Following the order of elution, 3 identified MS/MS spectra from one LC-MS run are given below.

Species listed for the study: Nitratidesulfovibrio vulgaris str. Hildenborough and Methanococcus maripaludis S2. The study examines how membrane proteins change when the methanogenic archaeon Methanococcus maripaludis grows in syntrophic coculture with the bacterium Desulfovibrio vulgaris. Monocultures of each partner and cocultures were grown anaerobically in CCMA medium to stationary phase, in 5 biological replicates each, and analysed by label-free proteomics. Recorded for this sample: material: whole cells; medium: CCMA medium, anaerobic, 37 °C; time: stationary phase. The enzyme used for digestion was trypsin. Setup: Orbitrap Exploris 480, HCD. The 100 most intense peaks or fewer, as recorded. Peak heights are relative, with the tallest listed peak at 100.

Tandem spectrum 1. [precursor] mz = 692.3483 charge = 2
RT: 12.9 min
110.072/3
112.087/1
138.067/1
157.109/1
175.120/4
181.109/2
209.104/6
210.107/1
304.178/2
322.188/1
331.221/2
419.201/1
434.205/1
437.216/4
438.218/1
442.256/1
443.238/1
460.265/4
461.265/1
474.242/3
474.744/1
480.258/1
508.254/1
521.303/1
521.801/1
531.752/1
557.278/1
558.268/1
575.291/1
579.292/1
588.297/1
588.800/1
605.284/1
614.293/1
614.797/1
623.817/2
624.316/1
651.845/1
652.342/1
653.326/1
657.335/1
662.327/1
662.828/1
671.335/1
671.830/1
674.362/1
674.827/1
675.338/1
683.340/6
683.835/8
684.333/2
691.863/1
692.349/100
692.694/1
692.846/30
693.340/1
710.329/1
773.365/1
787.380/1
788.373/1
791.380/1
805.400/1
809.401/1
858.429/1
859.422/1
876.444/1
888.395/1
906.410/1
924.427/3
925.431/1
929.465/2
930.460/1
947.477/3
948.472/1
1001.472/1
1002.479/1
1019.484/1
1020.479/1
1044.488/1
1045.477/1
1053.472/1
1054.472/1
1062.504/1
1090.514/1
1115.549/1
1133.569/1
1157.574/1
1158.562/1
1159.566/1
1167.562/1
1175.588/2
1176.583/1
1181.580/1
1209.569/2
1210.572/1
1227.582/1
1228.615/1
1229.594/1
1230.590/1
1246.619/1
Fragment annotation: 175.120 -> y1 +R, 331.221 -> y2 +R, 460.265 -> y3 +E, 575.291 -> y4 +D, 674.362 -> y5 +V, 805.400 -> y6 +M, 876.444 -> y7 +A, 947.477 -> y8 +A, 474.242 -> y8 2+, 1062.504 -> y9 +D, 531.752 -> y9 2+, 1175.588 -> y10 +L, 588.297 -> y10 2+, 1246.619 -> y11 +A, 623.817 -> y11 2+, 209.104 -> b2 +HA, 322.188 -> b3 +L, 437.216 -> b4 +D, 508.254 -> b5 +A, 579.292 -> b6 +A, 710.329 -> b7 +M, 809.401 -> b8 +V, 924.427 -> b9 +D, 1053.472 -> b10 +E, 1209.569 -> b11 +R, 605.284 -> b11 2+, 157.109 -> y1-H2O, 442.256 -> y3-H2O, 443.238 -> y3-NH3, 557.278 -> y4-H2O, 558.268 -> y4-NH3, 657.335 -> y5-NH3, 788.373 -> y6-NH3, 858.429 -> y7-H2O, 929.465 -> y8-H2O, 1044.488 -> y9-H2O, 1045.477 -> y9-NH3, 1157.574 -> y10-H2O, 1158.562 -> y10-NH3, 1228.615 -> y11-H2O, 1229.594 -> y11-NH3, 304.178 -> b3-H2O, 419.201 -> b4-H2O, 906.410 -> b9-H2O, 181.109 -> a2, 480.258 -> a5, 1181.580 -> a11, 683.340 -> parent-H2O 2+, 683.835 -> parent-NH3 2+, 692.349 -> parent 2+, 110.072 -> immonium H, 112.087 -> immonium R-NH3, 210.107 -> b2 iso1, 438.218 -> b4 iso1, 461.265 -> y3 iso1, 474.744 -> y8 2+ iso1, 588.800 -> y10 2+ iso1, 624.316 -> y11 2+ iso1, 684.333 -> parent-NH3 2+ iso1, 692.846 -> parent 2+ iso1, 925.431 -> b9 iso1, 930.460 -> y8-H2O iso1, 948.472 -> y8 iso1, 1054.472 -> b10 iso1, 1159.566 -> y10-NH3 iso1, 1176.583 -> y10 iso1, 1210.572 -> b11 iso1, 1230.590 -> y11-NH3 iso1
What it could be:
1. HALDAAMVDERR | 0.99
Theoretical neutral mass: 1382.6725 Da
Precursor mass error: +6.9 ppm
Explained intensity: 94%

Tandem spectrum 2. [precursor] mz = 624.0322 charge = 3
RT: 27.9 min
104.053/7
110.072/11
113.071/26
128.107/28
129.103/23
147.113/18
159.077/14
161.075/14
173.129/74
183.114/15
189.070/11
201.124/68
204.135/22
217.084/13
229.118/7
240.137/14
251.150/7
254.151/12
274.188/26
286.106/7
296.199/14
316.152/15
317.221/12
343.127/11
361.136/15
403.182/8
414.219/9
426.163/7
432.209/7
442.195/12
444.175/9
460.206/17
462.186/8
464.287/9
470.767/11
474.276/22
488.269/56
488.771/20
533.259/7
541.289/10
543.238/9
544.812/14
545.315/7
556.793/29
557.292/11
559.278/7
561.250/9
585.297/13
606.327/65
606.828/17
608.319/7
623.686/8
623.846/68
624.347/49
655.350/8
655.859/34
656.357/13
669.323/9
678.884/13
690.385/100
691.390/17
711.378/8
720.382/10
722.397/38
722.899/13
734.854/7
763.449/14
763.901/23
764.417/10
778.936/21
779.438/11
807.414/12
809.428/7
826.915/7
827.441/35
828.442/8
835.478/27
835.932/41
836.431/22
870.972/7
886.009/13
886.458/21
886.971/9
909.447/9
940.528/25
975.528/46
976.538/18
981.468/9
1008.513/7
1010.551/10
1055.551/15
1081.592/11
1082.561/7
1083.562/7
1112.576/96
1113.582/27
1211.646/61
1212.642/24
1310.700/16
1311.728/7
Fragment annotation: 274.188 -> y2 +VR, 678.884 -> y12 2+, 722.397 -> y13 2+ +S, 778.936 -> y14 2+ +I, 835.478 -> y15 2+ +L, 886.009 -> y16 2+ +T, 201.124 -> b2 +VT, 183.114 -> b2-H2O, 296.199 -> b3-H2O, 173.129 -> a2, 722.899 -> y13 2+ iso1, 779.438 -> y14 2+ iso1
What it could be:
1. VTLISTGPKLEQTIDVR | 0.99
Theoretical neutral mass: 1869.0571 Da
Precursor mass error: +9.4 ppm
Explained intensity: 17%
Probably co-isolated: VTGSSEVVGDIHPEFLGK, charge 3, m/z 624.33; its peaks: 147.113 -> y1, 204.135 -> y2, 317.221 -> y3, 432.209 -> b5, 464.287 -> y4, 561.250 -> b6, 690.385 -> y6, 827.441 -> y7, 940.528 -> y8, 1055.551 -> y9, 1112.576 -> y10, 1211.646 -> y11

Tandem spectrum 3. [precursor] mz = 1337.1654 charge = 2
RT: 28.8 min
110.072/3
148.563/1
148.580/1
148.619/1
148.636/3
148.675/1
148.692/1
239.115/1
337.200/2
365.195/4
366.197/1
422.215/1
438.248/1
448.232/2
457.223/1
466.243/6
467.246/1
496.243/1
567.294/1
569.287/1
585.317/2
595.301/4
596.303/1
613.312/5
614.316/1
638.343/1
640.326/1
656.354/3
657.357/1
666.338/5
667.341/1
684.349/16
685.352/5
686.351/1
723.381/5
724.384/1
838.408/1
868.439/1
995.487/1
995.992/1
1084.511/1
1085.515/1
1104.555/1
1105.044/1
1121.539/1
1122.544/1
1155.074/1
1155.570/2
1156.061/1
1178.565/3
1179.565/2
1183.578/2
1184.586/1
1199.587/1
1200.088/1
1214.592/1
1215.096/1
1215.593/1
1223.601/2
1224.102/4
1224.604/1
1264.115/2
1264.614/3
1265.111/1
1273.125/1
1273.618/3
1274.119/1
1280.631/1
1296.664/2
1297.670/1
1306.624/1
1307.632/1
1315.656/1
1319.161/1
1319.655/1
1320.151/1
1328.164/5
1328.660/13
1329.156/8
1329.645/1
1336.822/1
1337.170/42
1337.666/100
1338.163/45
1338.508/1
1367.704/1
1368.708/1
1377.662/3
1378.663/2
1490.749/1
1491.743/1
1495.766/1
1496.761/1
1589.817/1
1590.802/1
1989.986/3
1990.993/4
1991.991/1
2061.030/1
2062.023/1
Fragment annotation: 496.243 -> y4, 723.381 -> y6 +RA, 838.408 -> y7 +D, 1121.539 -> y9 +PW, 1178.565 -> y10 +G, 1306.624 -> y11 +Q, 1377.662 -> y12 +A, 1490.749 -> y13 +I, 1589.817 -> y14 +V, 1989.986 -> y18, 995.487 -> y18 2+, 2061.030 -> y19 +A, 1104.555 -> y20 2+ +F, 1155.074 -> y21 2+ +T, 1223.601 -> y22 2+ +H, 365.195 -> b4, 466.243 -> b5 +T, 613.312 -> b6 +F, 684.349 -> b7 +A, 868.439 -> b9 +PS, 1084.511 -> b11 +SE, 1183.578 -> b12 +V, 1296.664 -> b13 +I, 1367.704 -> b14 +A, 1495.766 -> b15 +Q, 1199.587 -> b23 2+, 1264.115 -> b24 2+ +E, 1214.592 -> y22-H2O 2+, 448.232 -> b5-H2O, 595.301 -> b6-H2O, 666.338 -> b7-H2O, 337.200 -> a4, 438.248 -> a5, 585.317 -> a6, 656.354 -> a7, 1328.164 -> parent-H2O 2+, 1328.660 -> parent-NH3 2+, 1337.170 -> parent 2+, 239.115 -> internal HT, 457.223 -> internal HTFA, 110.072 -> immonium H, 366.197 -> b4 iso1, 467.246 -> b5 iso1, 596.303 -> b6-H2O iso1, 614.316 -> b6 iso1, 657.357 -> a7 iso1, 667.341 -> b7-H2O iso1, 685.352 -> b7 iso1, 686.351 -> b7 iso2, 724.384 -> y6 iso1, 995.992 -> y18 2+ iso1, 1085.515 -> b11 iso1, 1122.544 -> y9 iso1, 1155.570 -> y21 2+ iso1, 1179.565 -> y10 iso1, 1184.586 -> b12 iso1, 1200.088 -> b23 2+ iso1, 1215.096 -> y22-H2O 2+ iso1, 1215.593 -> y22-H2O 2+ iso2, 1224.102 -> y22 2+ iso1, 1224.604 -> y22 2+ iso2, 1264.614 -> b24 2+ iso1, 1265.111 -> b24 2+ iso2, 1297.670 -> b13 iso1, 1307.632 -> y11 iso1, 1329.156 -> parent-NH3 2+ iso1, 1337.666 -> parent 2+ iso1, 1338.163 -> parent 2+ iso2, 1368.708 -> b14 iso1, 1378.663 -> y12 iso1, 1491.743 -> y13 iso1, 1496.761 -> b15 iso1, 1990.993 -> y18 iso1, 1991.991 -> y18 iso2, 2062.023 -> y19 iso1
What it could be:
1. GGLHTFAPSSEVIAQGPWDRAGYEK | 0.99
Theoretical neutral mass: 2672.2983 Da
Precursor mass error: +6.7 ppm
Explained intensity: 93%